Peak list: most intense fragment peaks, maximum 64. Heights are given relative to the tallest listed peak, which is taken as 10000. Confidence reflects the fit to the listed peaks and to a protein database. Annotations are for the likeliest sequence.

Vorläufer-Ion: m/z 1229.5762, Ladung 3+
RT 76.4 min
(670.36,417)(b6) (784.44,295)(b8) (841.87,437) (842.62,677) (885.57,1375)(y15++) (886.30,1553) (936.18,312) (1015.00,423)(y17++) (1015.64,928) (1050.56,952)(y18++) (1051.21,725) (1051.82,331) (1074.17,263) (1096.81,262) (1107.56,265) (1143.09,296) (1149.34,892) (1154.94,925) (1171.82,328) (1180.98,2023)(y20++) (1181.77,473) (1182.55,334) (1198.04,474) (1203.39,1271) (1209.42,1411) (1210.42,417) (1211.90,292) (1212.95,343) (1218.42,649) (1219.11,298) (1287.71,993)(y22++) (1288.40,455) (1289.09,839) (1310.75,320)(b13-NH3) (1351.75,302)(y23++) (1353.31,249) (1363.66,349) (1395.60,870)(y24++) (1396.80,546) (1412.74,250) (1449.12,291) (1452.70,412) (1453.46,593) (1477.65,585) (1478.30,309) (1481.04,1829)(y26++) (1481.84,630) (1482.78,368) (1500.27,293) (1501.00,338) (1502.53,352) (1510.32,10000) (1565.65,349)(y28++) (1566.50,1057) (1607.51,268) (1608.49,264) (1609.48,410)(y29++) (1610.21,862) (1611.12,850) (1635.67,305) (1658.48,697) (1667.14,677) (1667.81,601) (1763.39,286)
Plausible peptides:
- LLQDSLGGNSQTIM(+15.99)IAC(+57.02)VSPSDRDFM(+15.99)ETLNTLK, probability 90%
Modified residues: oxidation on M14, carbamidomethylation on C17 and oxidation on M26 | Formula: C154H256N42O56S3 | Share of listed intensity explained: 22% | Bonds covered: 12 of 32 | Residues whose order the peaks leave open: L1-D4, T12-I13, M14-I15, C17-V18, S19-K33

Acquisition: organism=Mus musculus. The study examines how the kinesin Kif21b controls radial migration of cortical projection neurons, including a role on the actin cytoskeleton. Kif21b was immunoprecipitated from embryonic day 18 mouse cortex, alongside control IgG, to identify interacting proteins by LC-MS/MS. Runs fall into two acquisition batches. Conditions of this sample: material: brain cortex; time: embryonic day 18. The proteins were cleaved with trypsin. Acquisition: CID on Orbitrap Exploris 480. Fragment masses are of low resolution, good to about 0.5 m/z.